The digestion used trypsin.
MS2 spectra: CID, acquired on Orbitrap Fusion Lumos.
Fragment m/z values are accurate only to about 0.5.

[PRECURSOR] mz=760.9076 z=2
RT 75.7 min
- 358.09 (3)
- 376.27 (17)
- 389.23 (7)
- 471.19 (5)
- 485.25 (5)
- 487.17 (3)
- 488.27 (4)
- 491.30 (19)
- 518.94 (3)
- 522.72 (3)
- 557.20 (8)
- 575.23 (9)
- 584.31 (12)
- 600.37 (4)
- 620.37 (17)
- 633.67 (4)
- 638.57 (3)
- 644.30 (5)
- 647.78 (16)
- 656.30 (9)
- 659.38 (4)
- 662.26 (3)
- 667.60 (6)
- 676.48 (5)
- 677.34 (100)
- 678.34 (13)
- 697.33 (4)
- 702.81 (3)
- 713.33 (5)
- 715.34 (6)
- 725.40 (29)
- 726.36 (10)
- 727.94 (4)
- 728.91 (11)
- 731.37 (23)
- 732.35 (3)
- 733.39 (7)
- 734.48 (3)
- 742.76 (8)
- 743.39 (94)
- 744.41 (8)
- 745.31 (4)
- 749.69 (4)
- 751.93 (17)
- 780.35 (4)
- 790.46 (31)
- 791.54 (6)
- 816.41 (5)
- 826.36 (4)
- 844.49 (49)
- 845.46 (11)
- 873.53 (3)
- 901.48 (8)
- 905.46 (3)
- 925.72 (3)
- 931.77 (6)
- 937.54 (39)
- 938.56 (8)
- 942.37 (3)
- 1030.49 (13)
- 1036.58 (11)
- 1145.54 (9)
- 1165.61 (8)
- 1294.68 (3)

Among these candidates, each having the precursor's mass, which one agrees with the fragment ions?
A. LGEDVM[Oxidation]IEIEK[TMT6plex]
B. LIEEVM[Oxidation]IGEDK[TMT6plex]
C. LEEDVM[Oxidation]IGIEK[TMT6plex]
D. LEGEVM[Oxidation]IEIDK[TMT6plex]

Select B (LIEEVM[Oxidation]IGEDK[TMT6plex]).

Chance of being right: 99%
Assigned peaks:
m/z 376.27: y1
m/z 491.30: y2
m/z 620.37: y3
m/z 677.34: y4
m/z 790.46: y5
m/z 937.54: y6
m/z 1036.58: y7
m/z 518.94: y7++
m/z 1165.61: y8
m/z 1294.68: y9
m/z 647.78: y9++
m/z 485.25: b4
m/z 584.31: b5
m/z 731.37: b6
m/z 844.49: b7
m/z 901.48: b8
m/z 1030.49: b9
m/z 1145.54: b10
m/z 659.38: y4-H2O
m/z 713.33: b6-H2O
m/z 826.36: b7-H2O
m/z 816.41: a7
m/z 751.93: parent-H2O++
m/z 678.34: y4 13C
m/z 732.35: b6 13C
m/z 791.54: y5 13C
m/z 845.46: b7 13C
m/z 938.56: y6 13C